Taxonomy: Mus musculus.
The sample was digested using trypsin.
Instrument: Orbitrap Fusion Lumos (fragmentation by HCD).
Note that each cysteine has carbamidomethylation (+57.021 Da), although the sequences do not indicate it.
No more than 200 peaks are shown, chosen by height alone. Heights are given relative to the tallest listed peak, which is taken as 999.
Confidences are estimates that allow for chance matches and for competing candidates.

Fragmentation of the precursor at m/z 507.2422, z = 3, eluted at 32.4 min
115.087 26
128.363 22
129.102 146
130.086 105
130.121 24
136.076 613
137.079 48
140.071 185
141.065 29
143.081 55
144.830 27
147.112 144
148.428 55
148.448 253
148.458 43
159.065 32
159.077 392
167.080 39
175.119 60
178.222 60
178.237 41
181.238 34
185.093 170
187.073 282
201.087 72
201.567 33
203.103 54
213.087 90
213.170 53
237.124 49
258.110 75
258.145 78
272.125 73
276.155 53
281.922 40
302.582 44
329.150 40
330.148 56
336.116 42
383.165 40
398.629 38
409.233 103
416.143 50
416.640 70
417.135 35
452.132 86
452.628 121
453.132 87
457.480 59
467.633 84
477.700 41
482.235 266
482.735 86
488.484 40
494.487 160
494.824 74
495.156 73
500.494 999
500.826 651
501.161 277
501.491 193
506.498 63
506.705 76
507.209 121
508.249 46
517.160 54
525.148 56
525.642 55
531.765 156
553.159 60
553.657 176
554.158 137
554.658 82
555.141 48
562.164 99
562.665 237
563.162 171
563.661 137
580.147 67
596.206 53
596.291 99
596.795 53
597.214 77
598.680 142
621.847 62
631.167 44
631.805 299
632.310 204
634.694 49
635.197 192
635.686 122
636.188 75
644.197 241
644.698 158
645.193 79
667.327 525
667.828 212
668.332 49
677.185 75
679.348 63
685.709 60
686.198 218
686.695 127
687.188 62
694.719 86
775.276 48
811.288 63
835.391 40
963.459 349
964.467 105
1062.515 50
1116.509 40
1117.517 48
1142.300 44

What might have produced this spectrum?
{"DAAAEVPSRDTMEK": "confident"}

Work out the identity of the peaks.
mz,ion
129.10,y1-H2O
130.09,y1-NH3
147.11,y1
159.08,a2
187.07,b2
258.11,b3
258.15,y2-H2O
272.13,int(AAE)
276.16,y2
329.15,b4
482.24,y8²⁺
482.74,y8²⁺+i
531.77,y9²⁺
596.29,y10²⁺
596.80,y10²⁺+i
631.81,y11²⁺
632.31,y11²⁺+i
667.33,y12²⁺
667.83,y12²⁺+i
668.33,y12²⁺+2i
963.46,y8
964.47,y8+i
1062.52,y9

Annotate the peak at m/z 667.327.
The signal at m/z 667.327 corresponds to y12²⁺, namely the last 12 residues (AAEVPSRDTMEK), charge 2+.

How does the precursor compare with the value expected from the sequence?
m/z (calc) = 507.2401; error = +4.2 ppm.